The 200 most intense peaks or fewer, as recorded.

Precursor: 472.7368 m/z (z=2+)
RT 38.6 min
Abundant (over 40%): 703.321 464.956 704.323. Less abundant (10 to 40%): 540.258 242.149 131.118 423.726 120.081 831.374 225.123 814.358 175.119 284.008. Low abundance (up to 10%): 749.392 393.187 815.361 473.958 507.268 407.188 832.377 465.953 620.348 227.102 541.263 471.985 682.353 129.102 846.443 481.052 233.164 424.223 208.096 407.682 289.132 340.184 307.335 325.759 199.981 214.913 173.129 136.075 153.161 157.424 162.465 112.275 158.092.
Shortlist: {"IQYFSMR": "secure"}
Protein: Arginase-2, mitochondrial (ARG2, P78540)
Position in protein: 214-220
Species: Homo sapiens
Order taken from the database: S5-M6
Fragment annotation: 120.081 [immonium F], 136.075 [immonium Y], 158.092 [y1-NH3], 175.119 [y1], 225.123 [b2-NH3], 242.149 [b2], 289.132 [y2-NH3], 393.187 [y3], 407.188 [y6-H2O++], 407.682 [y6-NH3++], 540.258 [y4], 541.263 [y4 M+1], 703.321 [y5], 704.323 [y5 M+1], 814.358 [y6-NH3], 815.361 [y6-NH3 M+1], 831.374 [y6], 832.377 [y6 M+1]

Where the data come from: Origin (species): Homo sapiens. Fragmentation by HCD.